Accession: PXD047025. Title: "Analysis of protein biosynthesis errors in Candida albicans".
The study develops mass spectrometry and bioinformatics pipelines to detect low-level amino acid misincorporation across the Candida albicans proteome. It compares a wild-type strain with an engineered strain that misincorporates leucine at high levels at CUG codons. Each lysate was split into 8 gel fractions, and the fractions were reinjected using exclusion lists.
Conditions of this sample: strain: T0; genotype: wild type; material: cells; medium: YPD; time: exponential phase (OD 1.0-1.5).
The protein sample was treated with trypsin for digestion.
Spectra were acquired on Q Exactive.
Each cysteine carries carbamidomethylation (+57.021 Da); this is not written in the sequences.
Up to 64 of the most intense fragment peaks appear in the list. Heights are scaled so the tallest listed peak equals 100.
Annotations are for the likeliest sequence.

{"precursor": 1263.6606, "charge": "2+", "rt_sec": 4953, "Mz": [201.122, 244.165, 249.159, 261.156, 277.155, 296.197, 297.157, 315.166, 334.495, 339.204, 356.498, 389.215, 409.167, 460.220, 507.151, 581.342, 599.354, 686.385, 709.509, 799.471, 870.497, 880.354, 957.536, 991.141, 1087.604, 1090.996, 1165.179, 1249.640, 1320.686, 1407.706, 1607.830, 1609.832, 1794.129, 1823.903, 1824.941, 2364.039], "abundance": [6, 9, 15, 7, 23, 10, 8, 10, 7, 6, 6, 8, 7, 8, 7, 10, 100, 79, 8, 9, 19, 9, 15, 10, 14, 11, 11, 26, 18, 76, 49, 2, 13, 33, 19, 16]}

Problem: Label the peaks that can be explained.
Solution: 261.156: y2, 389.215: y3, 599.354: y5, 686.385: y6, 799.471: y7, 870.497: y8, 957.536: y9, 1249.640: y11, 1320.686: y12, 1407.706: y13, 1607.830: y15, 277.155: b2, 1823.903: b17-17, 249.159: a2, 201.122: internal-SL, 297.157: internal-INS-18, 315.166: internal-INS, 339.204: internal-PLQ

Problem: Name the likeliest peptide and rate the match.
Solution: LYINSLSQSISAYESALSPLQNK - 99%

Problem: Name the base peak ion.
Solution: Assignment for m/z 599.354: y5, i.e. the last 5 residues (PLQNK), charge 1+.

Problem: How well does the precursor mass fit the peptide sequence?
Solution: The expected m/z is 1263.6579, making the error +2.1 ppm.

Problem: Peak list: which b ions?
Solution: b2.